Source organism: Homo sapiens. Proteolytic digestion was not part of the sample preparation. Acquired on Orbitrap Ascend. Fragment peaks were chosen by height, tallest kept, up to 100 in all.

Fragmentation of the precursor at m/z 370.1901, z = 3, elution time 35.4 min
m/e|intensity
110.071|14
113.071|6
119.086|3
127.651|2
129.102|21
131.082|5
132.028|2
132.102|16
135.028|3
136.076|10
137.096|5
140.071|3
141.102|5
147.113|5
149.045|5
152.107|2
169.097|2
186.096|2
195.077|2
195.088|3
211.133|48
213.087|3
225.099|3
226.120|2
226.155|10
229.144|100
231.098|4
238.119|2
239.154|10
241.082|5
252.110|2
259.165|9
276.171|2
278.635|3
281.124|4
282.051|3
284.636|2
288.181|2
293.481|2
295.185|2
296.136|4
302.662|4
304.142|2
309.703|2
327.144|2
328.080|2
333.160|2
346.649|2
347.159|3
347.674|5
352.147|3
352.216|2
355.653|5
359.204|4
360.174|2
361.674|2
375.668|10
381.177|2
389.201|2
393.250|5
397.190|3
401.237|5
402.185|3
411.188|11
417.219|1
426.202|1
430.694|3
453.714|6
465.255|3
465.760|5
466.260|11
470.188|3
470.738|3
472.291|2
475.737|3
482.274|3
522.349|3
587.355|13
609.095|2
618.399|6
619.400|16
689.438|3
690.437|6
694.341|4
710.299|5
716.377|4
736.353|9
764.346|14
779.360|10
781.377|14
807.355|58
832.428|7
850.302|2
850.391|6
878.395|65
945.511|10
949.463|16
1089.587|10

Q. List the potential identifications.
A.
1. APSHAYHGGVL: 98%

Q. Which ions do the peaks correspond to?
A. 110.07 is immonium H | 132.10 is y1 | 136.08 is immonium Y | 141.10 is a2 | 169.10 is b2 | 238.12 is b3-18 | 252.11 is internal HGG | 296.14 is internal SHA | 402.19 is b8-18^2 | 411.19 is b8^2 | 430.69 is b9-18^2 | 470.74 is y9^2 | 482.27 is y5 | 716.38 is y7 | 736.35 is a7 | 764.35 is b7 | 878.40 is b9

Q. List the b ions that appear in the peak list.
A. b2, b7, b8 and b9.